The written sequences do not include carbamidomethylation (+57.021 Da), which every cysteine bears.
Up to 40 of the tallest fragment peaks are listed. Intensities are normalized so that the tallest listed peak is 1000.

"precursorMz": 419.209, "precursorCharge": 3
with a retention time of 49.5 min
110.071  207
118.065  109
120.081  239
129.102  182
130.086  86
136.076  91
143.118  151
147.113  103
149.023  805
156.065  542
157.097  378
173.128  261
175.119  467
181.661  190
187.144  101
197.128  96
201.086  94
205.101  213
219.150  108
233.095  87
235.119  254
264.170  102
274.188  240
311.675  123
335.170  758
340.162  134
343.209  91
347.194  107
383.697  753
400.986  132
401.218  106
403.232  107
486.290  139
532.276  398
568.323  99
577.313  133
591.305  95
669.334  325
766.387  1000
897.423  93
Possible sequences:
  GSITMPHEEVR, probability 99%
PTMs: none
Chemical formula: C52H86N16O18S
Calculated monoisotopic mass: 1254.6027 Da
Cleavages seen: 7 of 10
Organism: Mycobacterium tuberculosis
Explained peaks: imm(H) 110.071 | y1 175.119 | int. TM-CO 205.101 | int. TM 233.095 | int. PH 235.119 | y2 274.188 | y5++ 335.170 | y6++ 383.697 | y3 403.232 | y4 532.276 | y5 669.334 | y6 766.387 | y7 897.423

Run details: The sample was taken from Mycobacterium tuberculosis H37Rv. Digestion was done with trypsin. Data were collected on Orbitrap Eclipse.